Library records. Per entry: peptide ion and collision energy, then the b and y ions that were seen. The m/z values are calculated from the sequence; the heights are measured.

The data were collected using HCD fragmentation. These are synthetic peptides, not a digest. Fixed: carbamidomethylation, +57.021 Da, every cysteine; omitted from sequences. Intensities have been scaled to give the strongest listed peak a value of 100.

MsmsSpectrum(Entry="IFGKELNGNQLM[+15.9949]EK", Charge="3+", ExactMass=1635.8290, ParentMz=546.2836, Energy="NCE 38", peak_list=[
    (147.113, 59, "y1"),
    (261.160, 25, "b2"),
    (276.155, 43, "y2"),
    (423.191, 100, "y3"),
    (446.276, 8, "b4"),
    (536.275, 63, "y4"),
    (575.319, 29, "b5"),
    (660.335, 18, "y11(2+)"),
    (664.333, 21, "y5"),
    (688.403, 9, "b6"),
    (688.846, 18, "y12(2+)"),
    (762.380, 17, "y13(2+)"),
    (778.376, 20, "y6"),
    (835.398, 43, "y7"),
    (859.467, 9, "b8"),
    (949.441, 41, "y8"),
    (973.510, 4, "b9"),
    (1062.525, 28, "y9"),
    (1101.569, 5, "b10"),
    (1191.567, 16, "y10")
])

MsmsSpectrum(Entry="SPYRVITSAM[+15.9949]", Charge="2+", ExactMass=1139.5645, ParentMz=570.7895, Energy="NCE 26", peak_list=[
    (166.053, 100, "y1"),
    (185.092, 3, "b2"),
    (237.090, 42, "y2"),
    (324.122, 25, "y3"),
    (409.232, 3, "b7(2+)"),
    (425.170, 36, "y4"),
    (452.748, 3, "b8(2+)"),
    (488.267, 5, "b9(2+)"),
    (504.257, 6, "b4"),
    (527.273, 7, "y9(2+)"),
    (538.254, 5, "y5"),
    (603.325, 9, "b5"),
    (637.323, 2, "y6"),
    (716.409, 56, "b6"),
    (793.424, 3, "y7"),
    (817.457, 38, "b7"),
    (904.489, 33, "b8"),
    (956.487, 8, "y8"),
    (975.526, 84, "b9")
])

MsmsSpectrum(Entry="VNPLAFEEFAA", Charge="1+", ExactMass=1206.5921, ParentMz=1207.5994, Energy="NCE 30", peak_list=[
    (161.092, 6, "y2"),
    (214.119, 96, "b2"),
    (308.160, 23, "y3"),
    (311.171, 64, "b3"),
    (424.255, 70, "b4"),
    (495.293, 100, "b5"),
    (642.361, 50, "b6"),
    (771.404, 48, "b7"),
    (900.446, 45, "b8"),
    (994.488, 26, "y9"),
    (1047.515, 18, "b9"),
    (1118.552, 8, "b10")
])

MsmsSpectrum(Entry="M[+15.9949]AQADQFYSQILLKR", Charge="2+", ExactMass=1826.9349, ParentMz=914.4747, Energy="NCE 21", peak_list=[
    (175.119, 48, "y1"),
    (303.214, 24, "y2"),
    (347.138, 15, "b3"),
    (416.298, 58, "y3"),
    (418.175, 16, "b4"),
    (529.382, 23, "y4"),
    (533.202, 100, "b5"),
    (648.377, 13, "y10(2+)"),
    (741.409, 19, "y12(2+)"),
    (805.438, 72, "y13(2+)"),
    (857.557, 26, "y7"),
    (1020.620, 48, "y8"),
    (1167.688, 19, "y9"),
    (1295.747, 97, "y10"),
    (1410.774, 20, "y11")
])